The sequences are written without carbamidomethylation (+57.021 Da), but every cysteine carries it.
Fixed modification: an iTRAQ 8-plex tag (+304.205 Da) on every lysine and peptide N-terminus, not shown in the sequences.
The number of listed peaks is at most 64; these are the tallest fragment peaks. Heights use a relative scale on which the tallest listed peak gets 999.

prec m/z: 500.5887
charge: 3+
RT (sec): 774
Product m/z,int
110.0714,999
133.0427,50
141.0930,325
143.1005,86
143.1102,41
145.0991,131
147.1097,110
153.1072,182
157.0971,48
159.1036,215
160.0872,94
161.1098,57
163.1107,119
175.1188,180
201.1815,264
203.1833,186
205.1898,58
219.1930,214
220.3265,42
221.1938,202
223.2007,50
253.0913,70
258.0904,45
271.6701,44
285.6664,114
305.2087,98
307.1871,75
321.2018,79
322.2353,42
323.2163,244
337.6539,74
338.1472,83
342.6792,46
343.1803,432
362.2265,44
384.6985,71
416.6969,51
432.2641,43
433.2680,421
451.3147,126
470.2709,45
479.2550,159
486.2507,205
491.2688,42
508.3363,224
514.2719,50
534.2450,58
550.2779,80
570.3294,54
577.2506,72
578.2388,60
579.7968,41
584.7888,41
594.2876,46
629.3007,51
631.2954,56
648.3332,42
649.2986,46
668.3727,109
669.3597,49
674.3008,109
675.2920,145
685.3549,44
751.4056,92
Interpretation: QHDM(+15.99)CGK
Probability correct: 99%
Chemical formula: C47[13C]14H102N18[15N]2O19S2
Calculated monoisotopic mass: 1498.7482 Da
Explained intensity: 38%
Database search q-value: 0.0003
Source protein: Glutathione S-transferase (C7M84_002351, A0A423TR82)
Position in protein: 539-545
Protein's organism: Penaeus vannamei
Measured neutral mass: 1498.744 Da
Order not shown by the fragments: none
Fragment annotation: 451.3147: y1, 508.3363: y2, 534.2450: y6++, 433.2680: b1, 570.3294: b2, 285.6664: b2++, 685.3549: b3, 343.1803: b3++, 416.6969: b4++, 751.4056: y4-CH4SO, 479.2550: prec-CH4SO+++, 110.0714: immonium H, 133.0427: immonium C(cam), 305.2087: cleaved tag

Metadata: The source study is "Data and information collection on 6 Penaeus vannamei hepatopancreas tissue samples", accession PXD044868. Sample source (organism): Penaeus vannamei. Recorded for this sample: material: hepatopancreas; treatment: white spot syndrome virus infection; time: 12 h post infection. Proteins were subjected to digestion with trypsin. The measurements were made on Q Exactive HF.